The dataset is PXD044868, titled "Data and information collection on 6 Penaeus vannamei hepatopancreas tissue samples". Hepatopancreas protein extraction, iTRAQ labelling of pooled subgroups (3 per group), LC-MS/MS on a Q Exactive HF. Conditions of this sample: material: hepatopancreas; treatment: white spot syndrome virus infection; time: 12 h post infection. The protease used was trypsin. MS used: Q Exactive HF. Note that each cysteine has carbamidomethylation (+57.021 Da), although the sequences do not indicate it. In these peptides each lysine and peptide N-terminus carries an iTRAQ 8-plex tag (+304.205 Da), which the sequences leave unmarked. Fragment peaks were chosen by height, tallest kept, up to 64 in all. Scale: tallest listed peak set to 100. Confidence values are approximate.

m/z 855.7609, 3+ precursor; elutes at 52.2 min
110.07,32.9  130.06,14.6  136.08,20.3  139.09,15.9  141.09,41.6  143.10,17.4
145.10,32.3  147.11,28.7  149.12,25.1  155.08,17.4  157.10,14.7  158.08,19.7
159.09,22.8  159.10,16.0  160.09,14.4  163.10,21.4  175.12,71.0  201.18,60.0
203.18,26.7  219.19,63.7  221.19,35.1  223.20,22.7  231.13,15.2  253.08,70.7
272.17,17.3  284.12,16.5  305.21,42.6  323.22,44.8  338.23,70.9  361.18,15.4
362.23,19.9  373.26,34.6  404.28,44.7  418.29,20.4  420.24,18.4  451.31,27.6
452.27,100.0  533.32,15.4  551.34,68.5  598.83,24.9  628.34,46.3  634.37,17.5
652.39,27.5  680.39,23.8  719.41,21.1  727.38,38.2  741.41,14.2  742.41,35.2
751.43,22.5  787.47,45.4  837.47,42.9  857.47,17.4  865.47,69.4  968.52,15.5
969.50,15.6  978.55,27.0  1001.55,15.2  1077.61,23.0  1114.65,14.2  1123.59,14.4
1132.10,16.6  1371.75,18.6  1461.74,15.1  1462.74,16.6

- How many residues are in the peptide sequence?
  Number of residues: 21.

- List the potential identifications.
  * DLFANIVM(ox)SGGTTM(ox)YPGIADR (99%)

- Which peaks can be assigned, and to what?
  y1 +R (175.12), y3 +AD (361.18), y6 +PGI (628.34), b1 +D (420.24), b2 +L (533.32), b3 +F (680.39), b4 +A (751.43), b5 +N (865.47), b6 +I (978.55), b7 +V (1077.61), a3 (652.39), imm(Y) (136.08)

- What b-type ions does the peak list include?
  b1, b2, b3, b4, b5, b6 and b7.

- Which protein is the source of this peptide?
  Actin 2 (C7M84_012606, A0A423SYH5), residues 313 to 333; the same sequence is also encoded elsewhere (other genes: 51).

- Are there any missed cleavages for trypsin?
  No.

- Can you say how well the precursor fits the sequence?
  Compared with the calculated m/z (855.7592), the error amounts to +2.0 ppm.